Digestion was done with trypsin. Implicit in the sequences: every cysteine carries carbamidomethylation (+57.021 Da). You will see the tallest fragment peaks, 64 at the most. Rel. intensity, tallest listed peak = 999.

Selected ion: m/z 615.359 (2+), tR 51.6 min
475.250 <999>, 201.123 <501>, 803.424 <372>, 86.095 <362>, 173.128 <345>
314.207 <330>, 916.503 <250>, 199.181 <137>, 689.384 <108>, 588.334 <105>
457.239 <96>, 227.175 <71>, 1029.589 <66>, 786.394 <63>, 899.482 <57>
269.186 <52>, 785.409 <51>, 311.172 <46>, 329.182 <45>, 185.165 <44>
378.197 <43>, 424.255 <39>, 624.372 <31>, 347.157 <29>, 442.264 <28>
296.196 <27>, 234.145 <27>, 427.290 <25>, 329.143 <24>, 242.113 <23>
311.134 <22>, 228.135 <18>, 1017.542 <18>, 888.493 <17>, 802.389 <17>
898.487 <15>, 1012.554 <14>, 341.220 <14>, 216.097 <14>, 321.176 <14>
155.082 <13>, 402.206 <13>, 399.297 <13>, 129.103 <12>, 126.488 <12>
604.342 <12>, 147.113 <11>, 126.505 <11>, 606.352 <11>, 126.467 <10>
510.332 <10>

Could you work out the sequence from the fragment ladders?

Precursor m/z 615.359, charge 2+, neutral mass 1228.703 Da.

y ladder from the C-terminus, baseline water + proton = 19.018:
y1 147.113: +128.095 = K
y2 234.145: +87.032 = S
y3 321.176: +87.031 = S
y4 378.197: +57.021 = G
y5 475.250: +97.053 = P
y6 588.334: +113.084 = L/I
y7 689.384: +101.050 = T
y8 803.424: +114.040 = N
y9 916.503: +113.079 = L/I
y10 1029.589: +113.086 = L/I
The gap from the last y ion to the whole peptide (MH+) is 200.12, which corresponds to a gap that may be L/I + S, or T + V (this step gives no order)

b series, read from the N-terminus, beginning at a proton (1.007):
b2 201.123: +200.116 = a gap that may be L/I + S, or T + V (this step gives no order)
b3 314.207: +113.084 = L/I
b4 427.290: +113.083 = L/I

So far the sequence reads <gap 200.116>LLNTLPGSSK, with masses in place of the unread parts. Mass does not tell L from I, so L stands for either.

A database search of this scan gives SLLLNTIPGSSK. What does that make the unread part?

- SL: calculated 200.116, observed 200.116
Total: 1228.703 Da calculated, 1228.703 Da from the precursor.

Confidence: very high, 99%
Matched peaks: 147.113: y(1) +K, 234.145: y(2) +S, 321.176: y(3) +S, 378.197: y(4) +G, 475.250: y(5) +P, 588.334: y(6) +I, 689.384: y(7) +T, 803.424: y(8) +N, 916.503: y(9) +L, 1029.589: y(10) +L, 201.123: b(2) +SL, 314.207: b(3) +L, 427.290: b(4) +L, 129.103: y(1)-H2O, 457.239: y(5)-H2O, 785.409: y(8)-H2O, 786.394: y(8)-NH3, 899.482: y(9)-NH3, 296.196: b(3)-H2O, 624.372: b(6)-H2O, 173.128: a(2), 399.297: a(4), 606.352: prec-H2O++, 155.082: internal PG, 199.181: internal LL-CO, 216.097: internal NT, 227.175: internal LL, 228.135: internal LN, 242.113: internal PGS, 311.172: internal LNT-H2O, 329.143: internal PGSS, 329.182: internal LNT, 341.220: internal LLN, 442.264: internal LLNT, 86.095: imm(L/I)